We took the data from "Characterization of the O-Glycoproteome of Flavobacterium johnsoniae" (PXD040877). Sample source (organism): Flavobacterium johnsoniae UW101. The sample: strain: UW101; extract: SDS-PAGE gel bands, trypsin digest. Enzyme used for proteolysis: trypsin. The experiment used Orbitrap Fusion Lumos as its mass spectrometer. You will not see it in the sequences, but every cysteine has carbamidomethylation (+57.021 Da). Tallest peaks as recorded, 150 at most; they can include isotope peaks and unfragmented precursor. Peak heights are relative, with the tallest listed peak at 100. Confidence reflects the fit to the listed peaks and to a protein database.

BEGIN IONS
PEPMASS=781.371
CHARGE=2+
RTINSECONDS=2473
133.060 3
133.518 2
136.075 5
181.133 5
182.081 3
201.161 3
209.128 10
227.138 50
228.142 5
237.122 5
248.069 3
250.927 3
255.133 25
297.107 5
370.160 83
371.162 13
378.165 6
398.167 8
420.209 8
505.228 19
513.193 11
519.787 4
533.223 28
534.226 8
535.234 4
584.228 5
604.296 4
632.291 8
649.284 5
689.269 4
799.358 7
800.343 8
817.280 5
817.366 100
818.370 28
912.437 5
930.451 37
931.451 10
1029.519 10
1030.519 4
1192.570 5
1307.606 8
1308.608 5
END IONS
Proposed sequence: (+26.02)-EVDYVIPANDDASK
Confidence: 0.90
Mods: an acetaldehyde adduct on the N-terminus | Monoisotopic mass: 1560.7308 Da | Cleavages seen: 6 of 13 | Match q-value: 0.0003 | Source protein: Small ribosomal subunit protein uS2 (rpsB, A5FJG9) | Position in protein: 196-209 | Protein's organism: Flavobacterium johnsoniae | Order not fixed by the main ion series: E1-V2, P7-D10, D11-K14
Annotation: 420.209 [y4], 817.366 [y8], 930.451 [y9], 1029.519 [y10], 1307.606 [y12], 255.133 [b2], 370.160 [b3], 533.223 [b4], 632.291 [b5], 799.358 [y8-H2O], 800.343 [y8-NH3], 912.437 [y9-H2O], 237.122 [b2-H2O], 227.138 [a2], 505.228 [a4], 604.296 [a5], 378.165 [int. VDY], 398.167 [int. PAND], 513.193 [int. PANDD], 584.228 [int. PANDDA], 136.075 [immonium Y], 228.142 [a2 M+1], 371.162 [b3 M+1], 534.226 [b4 M+1], 535.234 [b4 M+2], 818.370 [y8 M+1], 931.451 [y9 M+1], 1030.519 [y10 M+1], 1308.608 [y12 M+1]